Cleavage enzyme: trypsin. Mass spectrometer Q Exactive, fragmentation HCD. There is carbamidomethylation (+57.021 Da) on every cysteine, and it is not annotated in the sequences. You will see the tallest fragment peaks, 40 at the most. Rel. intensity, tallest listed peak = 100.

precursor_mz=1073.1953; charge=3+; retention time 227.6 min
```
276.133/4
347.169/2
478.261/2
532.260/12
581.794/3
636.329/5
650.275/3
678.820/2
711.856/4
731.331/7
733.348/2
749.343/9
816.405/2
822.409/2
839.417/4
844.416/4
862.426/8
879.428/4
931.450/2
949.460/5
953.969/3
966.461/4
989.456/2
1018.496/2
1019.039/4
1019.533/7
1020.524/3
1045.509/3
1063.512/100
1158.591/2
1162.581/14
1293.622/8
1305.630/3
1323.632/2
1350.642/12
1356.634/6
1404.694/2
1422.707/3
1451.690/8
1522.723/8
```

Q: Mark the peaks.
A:
ion	m/z
y4	478.26
y6	636.33
y7	822.41
y8	879.43
y9	966.46
y10	1063.51
y10^2	532.26
y11	1162.58
y11^2	581.79
y12	1293.62
y13	1350.64
y14	1451.69
y15	1522.72
b3	276.13
b4	347.17
b7	650.28
b8	749.34
b9	862.43
b10	949.46
b14	1323.63
b15	1422.71
y10-H2O	1045.51
b8-H2O	731.33
b9-H2O	844.42
b10-H2O	931.45
b14-H2O	1305.63
b15-H2O	1404.69

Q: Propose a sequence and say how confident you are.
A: GFAASDTVLSSSSLVSSVATGMVPSGWSATTTR, 99%